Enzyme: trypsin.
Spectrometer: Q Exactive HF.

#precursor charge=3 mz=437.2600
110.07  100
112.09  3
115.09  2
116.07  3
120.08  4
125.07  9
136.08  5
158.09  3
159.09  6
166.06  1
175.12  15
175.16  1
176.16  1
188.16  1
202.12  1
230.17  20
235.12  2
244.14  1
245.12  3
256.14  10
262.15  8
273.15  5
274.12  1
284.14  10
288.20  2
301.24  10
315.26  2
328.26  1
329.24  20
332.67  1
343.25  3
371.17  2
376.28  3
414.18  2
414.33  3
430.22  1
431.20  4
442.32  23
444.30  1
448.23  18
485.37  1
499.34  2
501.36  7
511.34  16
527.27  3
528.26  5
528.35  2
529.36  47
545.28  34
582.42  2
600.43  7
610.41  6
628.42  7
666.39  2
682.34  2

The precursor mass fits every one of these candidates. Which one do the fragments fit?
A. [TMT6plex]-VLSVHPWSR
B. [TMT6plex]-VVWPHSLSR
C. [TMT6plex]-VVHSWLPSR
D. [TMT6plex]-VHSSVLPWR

[TMT6plex]-VLSVHPWSR, option A. Compare the matched b and y ions: 10 for A, 3 for B, 3 for C and 2 for D.

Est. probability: 0.99
Identified fragments: 175.12 = y1, 262.15 = y2, 448.23 = y3, 545.28 = y4, 273.15 = y4++, 682.34 = y5, 329.24 = b1, 442.32 = b2, 529.36 = b3, 628.42 = b4, 158.09 = y1-NH3, 244.14 = y2-H2O, 245.12 = y2-NH3, 430.22 = y3-H2O, 431.20 = y3-NH3, 527.27 = y4-H2O, 528.26 = y4-NH3, 332.67 = y5-H2O++, 511.34 = b3-H2O, 610.41 = b4-H2O, 301.24 = a1, 414.33 = a2, 501.36 = a3, 600.43 = a4, 235.12 = internal HP, 256.14 = internal PW-CO, 274.12 = internal WS, 284.14 = internal PW, 371.17 = internal PWS, 110.07 = Imm-H, 112.09 = Imm-R-NH3, 159.09 = Imm-W, 230.17 = whole tag